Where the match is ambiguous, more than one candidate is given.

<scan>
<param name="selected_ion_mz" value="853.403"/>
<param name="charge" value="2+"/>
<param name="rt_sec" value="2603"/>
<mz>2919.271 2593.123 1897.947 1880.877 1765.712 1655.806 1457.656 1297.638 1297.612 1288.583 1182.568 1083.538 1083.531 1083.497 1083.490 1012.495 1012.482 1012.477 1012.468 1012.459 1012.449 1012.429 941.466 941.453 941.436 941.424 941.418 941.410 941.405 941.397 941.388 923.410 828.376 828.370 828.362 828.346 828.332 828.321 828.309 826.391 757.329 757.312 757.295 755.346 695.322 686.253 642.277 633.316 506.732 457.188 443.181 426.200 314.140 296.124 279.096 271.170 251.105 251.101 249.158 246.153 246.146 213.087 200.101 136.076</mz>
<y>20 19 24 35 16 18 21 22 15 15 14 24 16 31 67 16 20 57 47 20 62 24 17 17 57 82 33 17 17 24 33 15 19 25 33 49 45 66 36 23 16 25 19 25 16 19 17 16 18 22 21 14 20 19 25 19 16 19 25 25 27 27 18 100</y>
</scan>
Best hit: DPDTEQAALAAVDYIN - 0.95
Modifications: none | Elemental formula: C73H112N18O29 | Bond coverage: 10 of 15 | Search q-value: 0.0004 | From protein: Alpha-2-HS-glycoprotein (AHSG, P12763) | Protein positions: 34-49 | Precursor neutral mass: 1704.791 Da | Order taken from the database: D1-P2, D3-Q6, I15-N16
Peak assignments: y2 = 246.146, b2 = 213.087, b6 = 686.253, b7 = 757.295, b8 = 828.332, b9 = 941.424, b10 = 1012.459, b11 = 1083.497, b12 = 1182.568, b13 = 1297.612, b9-H2O = 923.410, internal PDTE = 443.181, internal PDTEQA = 642.277, Y immonium = 136.076

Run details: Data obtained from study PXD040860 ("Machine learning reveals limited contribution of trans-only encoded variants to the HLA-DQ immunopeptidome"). Biological source: Homo sapiens. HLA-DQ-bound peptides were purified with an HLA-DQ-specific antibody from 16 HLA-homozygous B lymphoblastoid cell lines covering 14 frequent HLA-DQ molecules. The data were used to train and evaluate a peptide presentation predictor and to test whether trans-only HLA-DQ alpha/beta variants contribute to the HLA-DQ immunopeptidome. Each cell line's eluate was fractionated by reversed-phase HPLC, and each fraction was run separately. Conditions of this sample: run type: fraction series; strain: IHW09090; material: HLA-homozygous B lymphoblastoid cells; medium: RPMI with 15% fetal bovine serum and sodium pyruvate; extract: HLA-DQ-bound peptides (SPVL3 antibody affinity eluate); fraction: RP-HPLC fraction 23. Digestion: none; peptides measured without protease treatment. Instrument for these spectra: TripleTOF 5600.